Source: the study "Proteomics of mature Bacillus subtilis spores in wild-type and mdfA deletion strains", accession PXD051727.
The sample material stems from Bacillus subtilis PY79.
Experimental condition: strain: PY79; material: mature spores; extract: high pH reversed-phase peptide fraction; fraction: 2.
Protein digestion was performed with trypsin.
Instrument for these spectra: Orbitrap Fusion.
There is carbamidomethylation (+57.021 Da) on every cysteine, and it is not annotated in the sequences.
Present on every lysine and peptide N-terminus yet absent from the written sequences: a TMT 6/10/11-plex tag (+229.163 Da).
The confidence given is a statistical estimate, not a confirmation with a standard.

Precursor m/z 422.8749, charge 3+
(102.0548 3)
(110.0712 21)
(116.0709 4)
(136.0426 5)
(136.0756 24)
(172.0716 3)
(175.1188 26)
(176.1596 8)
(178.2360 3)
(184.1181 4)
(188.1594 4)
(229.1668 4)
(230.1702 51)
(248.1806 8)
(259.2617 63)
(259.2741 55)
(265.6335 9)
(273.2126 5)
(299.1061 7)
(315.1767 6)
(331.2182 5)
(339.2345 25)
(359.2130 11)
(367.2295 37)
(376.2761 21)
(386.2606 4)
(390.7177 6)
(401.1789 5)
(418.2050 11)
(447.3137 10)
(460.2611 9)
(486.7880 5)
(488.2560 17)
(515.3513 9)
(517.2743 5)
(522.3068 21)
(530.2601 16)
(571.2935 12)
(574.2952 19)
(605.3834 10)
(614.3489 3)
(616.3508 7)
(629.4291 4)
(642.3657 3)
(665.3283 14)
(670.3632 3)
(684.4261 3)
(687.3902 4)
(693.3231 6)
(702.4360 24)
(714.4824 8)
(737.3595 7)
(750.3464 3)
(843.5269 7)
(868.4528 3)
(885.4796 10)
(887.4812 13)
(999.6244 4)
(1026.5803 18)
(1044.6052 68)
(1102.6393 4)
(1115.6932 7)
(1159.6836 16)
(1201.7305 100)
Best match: HM[+31.9898]YGVNER - strong
Modified residues: dioxidation on M2
Explained intensity: 31%
Bond coverage: 6 of 7
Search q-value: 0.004
From protein: Small ribosomal subunit protein uS4 (rpsD, P21466)
Organism: Bacillus subtilis
Stretches of unproven order: N6-E7
Ions assigned:
230.1702,whole tag
367.2295,b1
175.1188,y1
339.2345,a1
136.0756,Imm-Y
110.0712,Imm-H
574.2952,y5
530.2601,b2
665.3283,a3
418.2050,y3
265.6335,b2++
737.3595,y6
693.3231,b3
401.1789,y3-NH3
517.2743,y4
184.1181,b1++
102.0548,Imm-E
750.3464,b4